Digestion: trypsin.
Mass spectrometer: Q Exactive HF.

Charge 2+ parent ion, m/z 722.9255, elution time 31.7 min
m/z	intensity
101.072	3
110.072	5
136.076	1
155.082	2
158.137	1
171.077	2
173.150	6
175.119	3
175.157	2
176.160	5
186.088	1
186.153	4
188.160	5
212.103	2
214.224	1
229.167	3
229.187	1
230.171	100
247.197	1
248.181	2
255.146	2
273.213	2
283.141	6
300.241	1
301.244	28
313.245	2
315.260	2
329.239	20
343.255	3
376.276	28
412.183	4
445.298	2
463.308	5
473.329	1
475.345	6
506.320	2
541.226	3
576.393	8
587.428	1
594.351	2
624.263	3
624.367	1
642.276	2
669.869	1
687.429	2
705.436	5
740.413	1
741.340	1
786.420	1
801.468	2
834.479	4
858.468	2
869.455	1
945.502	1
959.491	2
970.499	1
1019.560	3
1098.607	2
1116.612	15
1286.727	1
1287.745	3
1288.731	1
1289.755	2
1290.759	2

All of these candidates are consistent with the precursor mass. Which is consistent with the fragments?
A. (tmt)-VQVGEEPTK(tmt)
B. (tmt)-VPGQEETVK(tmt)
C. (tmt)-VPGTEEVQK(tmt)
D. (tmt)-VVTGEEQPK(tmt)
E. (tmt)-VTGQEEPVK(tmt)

Answer: B

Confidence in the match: confident
Assignments: 230.171 is cleaved tag; 301.244 is a1; 376.276 is y1; 329.239 is b1; 1116.612 is y8; 576.393 is y3; 283.141 is internal PGQ; 475.345 is y2; 705.436 is y4; 834.479 is y5; 412.183 is internal PGQE; 1019.560 is y7; 101.072 is Q immonium; 541.226 is internal PGQEE; 594.351 is b4-NH3; 687.429 is y4-H2O; 642.276 is internal PGQEET; 1098.607 is y8-H2O; 970.499 is b7; 740.413 is b5; 945.502 is y6-NH3; 869.455 is b6